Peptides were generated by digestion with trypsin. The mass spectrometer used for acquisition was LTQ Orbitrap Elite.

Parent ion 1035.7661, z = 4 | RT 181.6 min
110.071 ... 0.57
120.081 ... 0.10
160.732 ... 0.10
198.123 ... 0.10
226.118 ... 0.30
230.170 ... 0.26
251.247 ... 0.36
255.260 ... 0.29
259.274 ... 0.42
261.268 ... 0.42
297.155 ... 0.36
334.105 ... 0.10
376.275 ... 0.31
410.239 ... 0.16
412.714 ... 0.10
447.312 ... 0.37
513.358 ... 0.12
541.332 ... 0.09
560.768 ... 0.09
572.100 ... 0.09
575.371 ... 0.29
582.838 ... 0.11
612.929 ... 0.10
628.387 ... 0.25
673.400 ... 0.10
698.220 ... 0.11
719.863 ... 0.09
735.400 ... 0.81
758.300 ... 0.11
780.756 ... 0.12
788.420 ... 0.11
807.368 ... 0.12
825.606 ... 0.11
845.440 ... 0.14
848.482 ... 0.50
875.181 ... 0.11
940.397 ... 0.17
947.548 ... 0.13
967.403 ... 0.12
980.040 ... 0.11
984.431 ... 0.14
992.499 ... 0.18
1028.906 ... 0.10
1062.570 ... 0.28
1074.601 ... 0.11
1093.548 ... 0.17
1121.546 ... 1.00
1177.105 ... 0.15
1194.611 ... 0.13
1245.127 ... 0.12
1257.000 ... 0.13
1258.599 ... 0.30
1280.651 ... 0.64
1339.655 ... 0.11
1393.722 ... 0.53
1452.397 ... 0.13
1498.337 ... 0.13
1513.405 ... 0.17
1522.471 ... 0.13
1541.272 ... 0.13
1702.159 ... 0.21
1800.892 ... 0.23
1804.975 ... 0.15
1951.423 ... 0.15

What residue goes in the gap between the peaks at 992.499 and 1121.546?
It works out to 129.047, which fits glutamate (E) (residue mass 129.043).

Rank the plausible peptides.
(tmt)-AIVDC(cam)GFEHPSEVQHEC(cam)IPQAILSMDVLC(cam)QAK(tmt)
Estimated confidence: 0.99

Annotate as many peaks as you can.
110.07 immonium H
120.08 immonium F
198.12 int(PQ-CO)
226.12 int(PQ)
230.17 tag ion
297.16 int(PQA)
334.11 int(SMD)
376.28 y1
410.24 int(IPQA)
447.31 y2
513.36 b3
575.37 y3
628.39 b4
735.40 y4
788.42 b5
845.44 b6
848.48 y5
947.55 y6
992.50 b7
1062.57 y7
1093.55 a8
1121.55 b8
1258.60 b9
1280.65 y9
1393.72 y10